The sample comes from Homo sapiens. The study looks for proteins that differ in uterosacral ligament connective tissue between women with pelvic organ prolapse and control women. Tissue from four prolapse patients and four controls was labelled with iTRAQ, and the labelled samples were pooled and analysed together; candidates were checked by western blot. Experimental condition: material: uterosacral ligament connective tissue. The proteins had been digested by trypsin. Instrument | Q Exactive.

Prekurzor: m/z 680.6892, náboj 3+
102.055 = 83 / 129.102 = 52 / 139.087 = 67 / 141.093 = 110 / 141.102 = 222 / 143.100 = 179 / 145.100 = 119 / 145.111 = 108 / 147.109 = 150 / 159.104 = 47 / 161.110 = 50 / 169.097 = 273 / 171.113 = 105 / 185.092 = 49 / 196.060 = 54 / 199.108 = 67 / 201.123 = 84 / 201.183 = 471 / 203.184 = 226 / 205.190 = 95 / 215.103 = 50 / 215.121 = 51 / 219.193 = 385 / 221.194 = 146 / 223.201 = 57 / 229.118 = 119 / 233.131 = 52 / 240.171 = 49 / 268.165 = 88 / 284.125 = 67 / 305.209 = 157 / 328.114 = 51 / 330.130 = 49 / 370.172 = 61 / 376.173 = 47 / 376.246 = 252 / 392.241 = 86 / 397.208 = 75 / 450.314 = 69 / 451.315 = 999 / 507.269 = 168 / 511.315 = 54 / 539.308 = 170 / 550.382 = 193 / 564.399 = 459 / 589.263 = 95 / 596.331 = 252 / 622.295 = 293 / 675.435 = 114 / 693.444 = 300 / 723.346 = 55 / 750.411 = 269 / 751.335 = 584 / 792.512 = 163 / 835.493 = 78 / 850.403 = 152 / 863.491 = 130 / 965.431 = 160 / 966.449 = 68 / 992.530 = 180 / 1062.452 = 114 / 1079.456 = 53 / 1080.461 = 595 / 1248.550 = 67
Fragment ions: Imm-E 102.055; internal PA-CO 141.102; internal PA 169.097; internal AV 171.113; internal EV-CO 201.123; internal VD 215.103; internal EV 229.118; internal PAV 268.165; internal DPA 284.125; whole tag 305.209; internal DDP 328.114; internal VDD 330.130; b1 392.241; internal PAVE 397.208; y1 451.315; b2 507.269; y2 564.399; b3 622.295; y3-H2O 675.435; y3 693.444; a4 723.346; b4 751.335; y4 792.512; b5 850.403; b6 965.431; b7-H2O 1062.452; b7 1080.461; b9 1248.550
Putative peptide: [+304.2054]-SDDEVDDPAVELK[+304.2054] [firm, 99%]
Mods: an iTRAQ 8-plex tag on the N-terminus and an iTRAQ 8-plex tag on K13
Calculated monoisotopic mass: 2039.0520 Da
Precursor mass error: -3.1 ppm
Intensity explained: 56%
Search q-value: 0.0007
Source protein: Collagen alpha-3(VI) chain (COL6A3, P12111)
Location: 1348-1360
Precursor neutral mass: 2039.046 Da
Stretches of unproven order: P8-A9